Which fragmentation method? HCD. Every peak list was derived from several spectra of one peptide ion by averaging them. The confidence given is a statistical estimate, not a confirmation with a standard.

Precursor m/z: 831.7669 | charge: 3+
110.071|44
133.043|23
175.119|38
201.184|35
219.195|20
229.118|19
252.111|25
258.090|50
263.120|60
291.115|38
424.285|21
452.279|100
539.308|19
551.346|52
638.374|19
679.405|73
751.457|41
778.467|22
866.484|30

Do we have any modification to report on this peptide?
Yes. Modification entry: an iTRAQ 8-plex tag on the N-terminus and carbamidomethylation on C10.

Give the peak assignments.
- y1, 175.119
- y4, 539.308
- y5, 638.374
- y6, 751.457
- y7, 866.484
- b1, 452.279
- b2, 551.346
- b3, 679.405
- b4, 778.467
- a1, 424.285
- int. VE, 229.118
- int. NH, 252.111
- imm. H, 110.071
- imm. C(cam), 133.043

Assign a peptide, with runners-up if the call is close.
1. [iTRAQ8plex]-FVQVEGGFDC[Carbamidomethyl]ALDLVNHIR, firm

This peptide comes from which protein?
Methylenetetrahydrofolate reductase (NADH) 2 (MTHFR2, O80585), residues 121 to 139.

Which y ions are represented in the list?
y1, y4, y5, y6 and y7.

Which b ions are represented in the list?
b1, b2, b3 and b4.

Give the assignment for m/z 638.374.
mz=638.374; ion=y5; description=the last 5 residues (VNHIR), charge 1+